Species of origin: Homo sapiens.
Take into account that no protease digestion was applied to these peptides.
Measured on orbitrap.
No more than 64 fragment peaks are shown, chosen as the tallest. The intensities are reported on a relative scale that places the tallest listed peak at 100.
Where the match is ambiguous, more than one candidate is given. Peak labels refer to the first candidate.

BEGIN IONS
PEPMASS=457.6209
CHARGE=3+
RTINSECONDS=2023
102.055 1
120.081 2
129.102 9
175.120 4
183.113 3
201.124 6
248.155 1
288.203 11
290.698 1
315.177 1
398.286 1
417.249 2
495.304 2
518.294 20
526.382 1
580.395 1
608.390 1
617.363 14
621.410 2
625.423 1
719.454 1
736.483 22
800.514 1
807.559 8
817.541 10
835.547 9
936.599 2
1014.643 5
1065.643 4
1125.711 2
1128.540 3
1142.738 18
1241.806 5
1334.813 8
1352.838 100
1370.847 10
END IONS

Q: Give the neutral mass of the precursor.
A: 1369.841 Da, i.e. (m/z − 1.00728) × 3.

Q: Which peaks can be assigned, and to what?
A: y1 +R = 175.120, y2 +L = 288.203, y3 +E = 417.249, y4 +T = 518.294, y5 +V = 617.363, y8 +RLK = 1014.643, y9 +K = 1142.738, y10 +V = 1241.806, y10(2+) = 621.410, y9-NH3 = 1125.711, b4-H2O = 495.304, b4-H2O(2+) = 248.155, b5-H2O = 608.390, b6-H2O = 736.483, b7-H2O = 835.547, b8-H2O = 936.599, b9-H2O = 1065.643, a1 = 102.055, a2 = 201.124, p = 1370.847, internal KRL = 398.286, internal KRLK = 526.382

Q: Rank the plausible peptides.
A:
* EVKRLKVTELR [99%]

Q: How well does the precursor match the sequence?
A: The deviation from the calculated m/z of 457.6208 is +0.2 ppm.

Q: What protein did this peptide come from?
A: Heterogeneous nuclear ribonucleoprotein U-like protein 2 (HNRNPUL2, Q1KMD3), residues 2 to 12.